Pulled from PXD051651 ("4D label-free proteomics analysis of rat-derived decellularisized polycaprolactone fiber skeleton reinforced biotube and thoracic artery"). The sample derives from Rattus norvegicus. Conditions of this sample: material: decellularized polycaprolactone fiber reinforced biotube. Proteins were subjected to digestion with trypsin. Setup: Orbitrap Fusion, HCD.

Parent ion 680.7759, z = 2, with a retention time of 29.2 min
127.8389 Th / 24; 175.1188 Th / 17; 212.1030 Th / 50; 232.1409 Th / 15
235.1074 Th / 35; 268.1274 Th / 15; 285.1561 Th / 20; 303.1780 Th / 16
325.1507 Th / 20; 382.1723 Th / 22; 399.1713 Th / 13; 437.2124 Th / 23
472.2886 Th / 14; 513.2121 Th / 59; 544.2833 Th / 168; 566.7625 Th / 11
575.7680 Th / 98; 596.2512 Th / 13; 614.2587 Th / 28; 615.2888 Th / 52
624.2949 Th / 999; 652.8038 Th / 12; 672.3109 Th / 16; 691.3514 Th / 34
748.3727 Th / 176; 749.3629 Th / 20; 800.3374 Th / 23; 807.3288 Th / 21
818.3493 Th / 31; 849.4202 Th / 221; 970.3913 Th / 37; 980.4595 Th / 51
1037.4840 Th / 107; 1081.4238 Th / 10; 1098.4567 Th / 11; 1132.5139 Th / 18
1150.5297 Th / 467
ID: DFQYNEEEMR
Confidence: 90%
Calculated monoisotopic mass: 1359.5401 Da; Intensity explained: 5%; Bonds covered: 4 of 9; Neutral mass: 1359.537 Da; Order not shown by the fragments: D1-F2, N5-M9
Peak assignments: 175.12 = y1; 807.33 = y6; 970.39 = y7; 1098.46 = y8; 1081.42 = y8-NH3; 614.26 = y9-H2O++; 235.11 = a2